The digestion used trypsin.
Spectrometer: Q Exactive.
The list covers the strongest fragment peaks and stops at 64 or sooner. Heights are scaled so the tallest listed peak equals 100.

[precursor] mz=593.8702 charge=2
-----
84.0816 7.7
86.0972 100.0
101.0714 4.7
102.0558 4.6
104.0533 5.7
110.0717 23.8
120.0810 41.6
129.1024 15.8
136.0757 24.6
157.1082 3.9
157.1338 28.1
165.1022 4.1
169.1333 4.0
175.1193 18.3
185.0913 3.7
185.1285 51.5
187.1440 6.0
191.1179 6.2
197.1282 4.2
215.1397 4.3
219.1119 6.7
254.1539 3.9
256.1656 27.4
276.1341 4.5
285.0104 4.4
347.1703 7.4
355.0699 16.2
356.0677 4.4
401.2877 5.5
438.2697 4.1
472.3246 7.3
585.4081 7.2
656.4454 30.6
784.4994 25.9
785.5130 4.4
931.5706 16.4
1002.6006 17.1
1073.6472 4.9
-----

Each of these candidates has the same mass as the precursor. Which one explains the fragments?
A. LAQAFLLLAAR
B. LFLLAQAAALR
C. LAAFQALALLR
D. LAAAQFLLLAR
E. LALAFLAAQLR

C, peptide LAAFQALALLR.

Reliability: 99%
What each peak is: imm L/I (86.0972) | imm Q (101.0714) | imm F (120.0810) | y1-H2O (157.1082) | a2 (157.1338) | y1 (175.1193) | b2 (185.1285) | internal AF-CO (191.1179) | internal AF (219.1119) | b3 (256.1656) | internal FQ (276.1341) | internal AFQ (347.1703) | y3 (401.2877) | y4 (472.3246) | y5 (585.4081) | y6 (656.4454) | y7 (784.4994) | y8 (931.5706) | y9 (1002.6006) | y10 (1073.6472)